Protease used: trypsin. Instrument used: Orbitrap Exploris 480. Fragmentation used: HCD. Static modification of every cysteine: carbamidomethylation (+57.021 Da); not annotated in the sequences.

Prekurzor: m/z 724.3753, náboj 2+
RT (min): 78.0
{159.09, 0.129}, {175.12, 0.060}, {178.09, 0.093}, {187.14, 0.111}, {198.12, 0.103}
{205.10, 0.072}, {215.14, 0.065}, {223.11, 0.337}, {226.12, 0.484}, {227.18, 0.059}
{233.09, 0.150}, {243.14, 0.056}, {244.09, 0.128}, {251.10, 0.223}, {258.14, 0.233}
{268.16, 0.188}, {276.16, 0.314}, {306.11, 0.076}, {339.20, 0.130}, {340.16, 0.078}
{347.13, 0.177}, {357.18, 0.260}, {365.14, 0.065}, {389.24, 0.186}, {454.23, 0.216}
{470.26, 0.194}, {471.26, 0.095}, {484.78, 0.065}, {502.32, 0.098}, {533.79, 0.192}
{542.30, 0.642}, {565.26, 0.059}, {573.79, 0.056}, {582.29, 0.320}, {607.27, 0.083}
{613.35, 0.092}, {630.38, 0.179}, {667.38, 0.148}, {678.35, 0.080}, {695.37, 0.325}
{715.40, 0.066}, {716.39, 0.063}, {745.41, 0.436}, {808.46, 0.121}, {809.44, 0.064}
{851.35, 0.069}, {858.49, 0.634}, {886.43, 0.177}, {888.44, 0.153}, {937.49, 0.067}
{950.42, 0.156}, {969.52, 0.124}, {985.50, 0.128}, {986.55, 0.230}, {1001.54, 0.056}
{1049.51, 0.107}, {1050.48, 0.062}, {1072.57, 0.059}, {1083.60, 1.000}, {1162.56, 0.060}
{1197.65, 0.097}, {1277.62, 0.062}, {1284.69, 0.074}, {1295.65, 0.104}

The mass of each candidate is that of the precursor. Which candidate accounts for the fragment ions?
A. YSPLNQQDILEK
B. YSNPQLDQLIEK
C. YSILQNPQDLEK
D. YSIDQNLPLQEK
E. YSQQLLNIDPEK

The answer is YSNPQLDQLIEK, option B. b and y ions that find a matching peak: 7 for A, 13 for B, 5 for C, 6 for D and 4 for E.

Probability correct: 0.99
Assignments: 276.16 y2; 389.24 y3; 502.32 y4; 630.38 y5; 745.41 y6; 858.49 y7; 986.55 y8; 1083.60 y9; 542.30 y9++; 1197.65 y10; 1284.69 y11; 251.10 b2; 365.14 b3; 258.14 y2-H2O; 613.35 y5-NH3; 969.52 y8-NH3; 484.78 y8-H2O++; 533.79 y9-NH3++; 233.09 b2-H2O; 347.13 b3-H2O; 223.11 a2; 198.12 int. PQ-CO; 215.14 int. IE-CO; 226.12 int. PQ; 227.18 int. LI; 243.14 int. IE; 244.09 int. DQ; 339.20 int. PQL; 340.16 int. NPQ; 357.18 int. QLD; 470.26 int. LDQL; 695.37 int. PQLDQL